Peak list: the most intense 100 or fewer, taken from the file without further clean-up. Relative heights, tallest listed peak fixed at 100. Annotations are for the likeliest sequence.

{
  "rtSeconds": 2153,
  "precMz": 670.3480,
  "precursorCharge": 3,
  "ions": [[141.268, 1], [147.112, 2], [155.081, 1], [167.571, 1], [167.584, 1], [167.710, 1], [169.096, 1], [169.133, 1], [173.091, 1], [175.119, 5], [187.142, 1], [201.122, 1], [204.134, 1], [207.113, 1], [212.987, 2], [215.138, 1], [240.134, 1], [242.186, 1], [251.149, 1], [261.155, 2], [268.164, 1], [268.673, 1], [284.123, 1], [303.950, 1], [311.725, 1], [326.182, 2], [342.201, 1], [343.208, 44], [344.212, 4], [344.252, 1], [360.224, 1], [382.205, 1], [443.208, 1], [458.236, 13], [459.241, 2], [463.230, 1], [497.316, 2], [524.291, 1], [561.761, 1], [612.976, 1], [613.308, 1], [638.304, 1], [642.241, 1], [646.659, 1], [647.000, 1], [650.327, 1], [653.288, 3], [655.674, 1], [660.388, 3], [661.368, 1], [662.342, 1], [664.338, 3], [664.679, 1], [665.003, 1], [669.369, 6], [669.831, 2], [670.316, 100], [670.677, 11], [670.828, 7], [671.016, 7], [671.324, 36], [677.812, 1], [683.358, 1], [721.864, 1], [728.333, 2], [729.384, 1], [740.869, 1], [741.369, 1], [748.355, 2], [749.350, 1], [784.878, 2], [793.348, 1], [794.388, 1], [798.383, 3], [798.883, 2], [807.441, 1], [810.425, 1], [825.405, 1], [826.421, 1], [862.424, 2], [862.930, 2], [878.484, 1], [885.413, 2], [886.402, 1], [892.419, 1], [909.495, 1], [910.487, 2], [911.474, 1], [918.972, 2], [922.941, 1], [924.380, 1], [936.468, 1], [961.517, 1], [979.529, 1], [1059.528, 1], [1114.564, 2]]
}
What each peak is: 147.11 is y1+; 204.13 is y2+; 261.16 is y3+; 360.22 is y4+; 810.43 is y8+; 909.50 is y9+; 683.36 is y13++; 740.87 is y14++; 798.38 is y15++; 862.42 is y16++; 918.97 is y17++; 173.09 is b2+; 825.41 is b15++; 155.08 is b2-H2O+; 268.16 is b3-H2O+; 664.34 is prec-H2O+++; 741.37 is y14++ isotope; 798.88 is y15++ isotope; 862.93 is y16++ isotope
Sequence: ATLKDDRGQDVSVLEVGGK, carrying a sodium ion in place of a proton (+21.982 Da) at an undetermined site, 0.90
Species: Mus musculus | Observed mass: 2008.022 Da

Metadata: The sample originates from Mus musculus. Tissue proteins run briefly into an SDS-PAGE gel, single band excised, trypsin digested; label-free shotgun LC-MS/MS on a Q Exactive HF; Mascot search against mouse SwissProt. The proteins underwent trypsin digestion. The peptide ions were fragmented by HCD; the mass spectrometer was Q Exactive HF.